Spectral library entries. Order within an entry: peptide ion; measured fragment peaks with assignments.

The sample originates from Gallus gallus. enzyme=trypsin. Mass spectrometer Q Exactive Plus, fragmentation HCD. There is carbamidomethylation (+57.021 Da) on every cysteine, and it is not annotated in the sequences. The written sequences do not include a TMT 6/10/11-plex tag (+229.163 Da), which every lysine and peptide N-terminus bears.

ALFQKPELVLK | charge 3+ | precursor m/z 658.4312
[110.071] 9
[115.087] 8
[120.080] 19 = F immonium
[136.076] 9
[169.097] 6
[173.149] 5
[175.156] 6
[188.160] 9
[217.132] 7
[230.169] 100 = intact tag
[273.212] 11 = a(1)
[301.206] 29 = b(1)
[313.241] 5
[372.743] 6
[376.274] 54 = y(1)
[414.290] 24 = b(2)
[473.328] 11
[489.357] 30 = y(2)
[494.280] 6
[505.300] 9
[509.844] 20
[523.342] 5
[523.840] 42 = b(5)^2
[561.360] 17 = b(3)
[572.332] 16
[576.394] 12
[588.426] 12 = y(3)
[622.892] 9
[636.887] 28 = b(7)^2
[642.936] 8 = y(7)^2
[652.429] 5 = p-18^3
[652.755] 6 = p-17^3
[661.422] 5 = a(4)
[689.416] 15 = b(4)
[693.427] 16 = b(8)^2
[698.450] 5 = y(8)-17^2
[701.506] 21 = y(4)
[706.445] 6
[706.966] 7 = y(8)^2
[707.460] 7
[728.962] 5
[742.961] 17 = b(9)^2
[744.486] 15
[771.384] 24
[780.500] 7 = y(9)^2
[799.503] 12 = b(10)^2
[831.408] 6
[837.037] 11 = y(10)^2
[872.558] 18
[884.472] 10
[888.540] 5
[889.547] 9
[891.557] 8
[899.567] 5
[908.077] 34
[908.575] 65
[909.581] 77
[927.604] 47 = y(6)
[927.784] 6
[985.524] 8
[1008.502] 5
[1046.684] 5 = b(5)
[1661.013] 5
[1663.026] 6
Match confidence: very strong

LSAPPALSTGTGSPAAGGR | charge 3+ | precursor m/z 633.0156
[110.072] 6
[112.087] 3 = R-17 immonium
[116.070] 3
[120.080] 4
[136.076] 4
[158.091] 4 = y(1)-17
[159.076] 4 = SA internal
[169.097] 4 = AP internal
[171.076] 6
[175.119] 12 = y(1)
[212.101] 3
[228.097] 3
[229.129] 5
[230.170] 23 = intact tag
[240.132] 4 = PAA internal
[248.179] 3
[264.648] 6 = y(6)^2
[266.150] 7 = APP internal
[289.162] 4 = y(3)
[299.691] 42
[315.257] 3 = a(1)
[343.254] 7 = b(1)
[348.217] 18
[360.197] 4 = y(4)
[376.275] 11
[383.736] 13
[406.700] 3 = y(10)-18^2
[430.286] 14 = b(2)
[431.236] 5 = y(5)
[440.279] 5
[448.251] 3
[468.256] 4
[473.326] 7 = a(3)
[474.785] 3
[483.312] 6 = b(3)-18
[500.321] 5
[501.323] 100 = b(3)
[511.261] 6 = y(6)-17
[516.305] 3
[528.289] 36 = y(6)
[598.374] 14 = b(4)
[611.967] 3
[615.319] 11 = y(7)
[623.340] 3
[672.340] 28 = y(8)
[737.381] 4
[738.474] 11 = a(6)
[765.456] 3
[766.465] 72 = b(6)
[773.389] 17 = y(9)
[812.396] 9 = y(10)-18
[830.408] 32 = y(10)
[851.548] 3 = a(7)
[879.546] 11 = b(7)
[913.443] 7 = y(11)-18
[931.456] 12 = y(11)
[948.568] 4 = b(8)-18
[964.451] 4
[966.565] 3
[982.470] 11
[1000.479] 10 = y(12)-18
[1018.490] 15 = y(12)
[1105.540] 3
[1106.556] 7
Match confidence: very strong

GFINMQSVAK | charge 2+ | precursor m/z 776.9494
[110.071] 8
[120.081] 6 = F immonium
[133.043] 9
[136.076] 9
[159.091] 23
[175.119] 6
[175.156] 7
[188.160] 9
[204.078] 8
[230.170] 100 = intact tag
[232.141] 6
[246.156] 6
[248.181] 6
[287.190] 11 = b(1)
[290.080] 6
[358.228] 9
[376.274] 66 = y(1)
[400.276] 7
[406.264] 16 = a(2)
[433.296] 15
[434.257] 27 = b(2)
[447.312] 23 = y(2)
[471.314] 7
[473.327] 37
[505.317] 15
[519.346] 8 = a(3)
[528.843] 6
[547.343] 15 = b(3)
[561.356] 10
[572.359] 8
[577.370] 13
[625.399] 6
[625.895] 89
[633.412] 17 = y(4)
[661.385] 23 = b(4)
[676.440] 7
[691.399] 11
[692.390] 6
[699.423] 20
[736.912] 45
[744.430] 9
[761.470] 14 = y(5)
[764.427] 7 = a(5)
[767.935] 11 = p-18^2
[768.436] 20 = p-17^2
[792.424] 9 = b(5)
[854.471] 6
[885.436] 15
[892.501] 10 = y(6)
[920.480] 12 = b(6)
[949.444] 15
[989.513] 7 = b(7)-18
[1006.549] 18 = y(7)
[1007.520] 12 = b(7)
[1093.652] 7
[1106.587] 7 = b(8)
[1107.546] 7
[1119.625] 6 = y(8)
[1153.726] 7
[1177.608] 8 = b(9)
[1323.720] 9
[1378.723] 7
[1394.759] 23
[1395.763] 34
Match confidence: very strong

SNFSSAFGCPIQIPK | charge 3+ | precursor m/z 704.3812
[103.054] 5
[120.080] 88 = F immonium
[133.043] 5 = C(cam) immonium
[136.075] 40
[175.118] 4
[183.149] 11
[188.159] 5
[211.143] 7
[213.086] 8
[230.169] 100 = intact tag
[248.179] 4
[251.101] 5
[266.691] 16
[271.128] 11
[283.143] 7
[313.243] 7
[317.201] 5 = b(1)
[324.203] 6
[339.200] 11 = PIQ internal
[376.151] 4
[376.275] 23 = y(1)
[386.259] 20
[418.196] 6
[433.295] 40
[446.242] 7
[454.327] 5
[455.315] 10 = y(2)-18
[471.347] 10
[473.326] 48 = y(2)
[499.344] 5
[534.344] 14
[552.241] 6
[575.285] 17
[586.416] 6 = y(3)
[606.412] 4
[621.379] 7
[629.316] 9
[634.318] 5
[634.411] 12
[644.305] 15
[653.889] 7
[662.316] 46
[678.395] 20
[747.405] 12
[752.375] 5 = b(5)
[757.392] 7
[764.441] 7
[764.942] 8
[775.401] 35
[778.439] 27
[781.483] 6
[823.410] 15 = b(6)
[882.484] 8
[884.484] 5
[922.468] 26
[970.470] 6 = b(7)
[1027.505] 7 = b(8)
[1045.547] 11
[1085.536] 9
[1159.530] 5 = a(9)
[1160.572] 6
[1187.528] 10 = b(9)
[1249.671] 5
[1257.622] 8
Match confidence: very strong